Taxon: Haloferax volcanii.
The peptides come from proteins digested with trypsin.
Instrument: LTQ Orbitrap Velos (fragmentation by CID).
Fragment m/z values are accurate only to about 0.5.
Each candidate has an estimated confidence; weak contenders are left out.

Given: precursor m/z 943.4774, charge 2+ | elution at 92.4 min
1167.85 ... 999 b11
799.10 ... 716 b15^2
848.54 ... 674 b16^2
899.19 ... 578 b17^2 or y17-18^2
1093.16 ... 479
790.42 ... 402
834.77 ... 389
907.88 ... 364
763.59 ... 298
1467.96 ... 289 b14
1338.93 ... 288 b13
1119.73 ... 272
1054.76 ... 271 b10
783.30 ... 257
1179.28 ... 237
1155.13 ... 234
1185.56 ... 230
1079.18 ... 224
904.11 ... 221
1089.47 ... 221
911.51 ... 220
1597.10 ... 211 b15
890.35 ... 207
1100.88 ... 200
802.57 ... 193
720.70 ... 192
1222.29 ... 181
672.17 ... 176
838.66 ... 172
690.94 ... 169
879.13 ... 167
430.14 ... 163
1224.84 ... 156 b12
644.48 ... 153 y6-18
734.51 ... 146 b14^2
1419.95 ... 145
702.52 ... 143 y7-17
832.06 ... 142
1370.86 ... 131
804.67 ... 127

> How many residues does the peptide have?
Number of residues: 18.

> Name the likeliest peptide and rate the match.
AVLGELDARELGNEEVTA
Probability: 0.98

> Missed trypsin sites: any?
1, located after R9.